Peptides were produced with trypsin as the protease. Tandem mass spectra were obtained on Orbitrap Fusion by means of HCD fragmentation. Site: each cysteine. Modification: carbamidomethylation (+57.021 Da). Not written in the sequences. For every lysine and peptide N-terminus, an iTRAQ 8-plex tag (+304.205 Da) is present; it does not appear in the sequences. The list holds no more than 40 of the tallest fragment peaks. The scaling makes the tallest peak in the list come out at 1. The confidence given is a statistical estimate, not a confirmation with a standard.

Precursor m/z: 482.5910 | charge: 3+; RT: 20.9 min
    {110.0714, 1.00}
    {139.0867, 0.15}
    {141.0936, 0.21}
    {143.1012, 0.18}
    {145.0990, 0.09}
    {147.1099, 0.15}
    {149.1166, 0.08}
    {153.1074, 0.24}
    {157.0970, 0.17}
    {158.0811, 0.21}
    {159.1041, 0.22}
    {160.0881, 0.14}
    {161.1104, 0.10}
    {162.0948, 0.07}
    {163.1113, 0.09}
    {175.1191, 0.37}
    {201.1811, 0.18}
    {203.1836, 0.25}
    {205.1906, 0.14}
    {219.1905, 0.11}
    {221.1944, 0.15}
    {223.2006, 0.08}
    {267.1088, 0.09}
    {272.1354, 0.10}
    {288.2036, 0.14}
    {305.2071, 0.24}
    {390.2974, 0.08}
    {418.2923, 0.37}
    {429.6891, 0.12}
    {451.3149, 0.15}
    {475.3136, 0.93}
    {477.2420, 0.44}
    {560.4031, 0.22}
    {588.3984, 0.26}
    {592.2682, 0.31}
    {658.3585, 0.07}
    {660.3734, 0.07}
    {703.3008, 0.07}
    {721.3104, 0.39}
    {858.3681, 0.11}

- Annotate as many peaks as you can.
  175.1191 y1; 477.2420 y4; 592.2682 y5; 721.3104 y6; 858.3681 y7; 429.6891 y7(2+); 418.2923 b1; 475.3136 b2; 588.3984 b3; 272.1354 y2-17; 703.3008 y6-18; 390.2974 a1; 560.4031 a3; 267.1088 internal HE; 110.0714 immonium H

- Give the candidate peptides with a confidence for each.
  #1 LGIHEDSTNR | firm

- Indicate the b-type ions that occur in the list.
  b1, b2 and b3.

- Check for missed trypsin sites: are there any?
  None.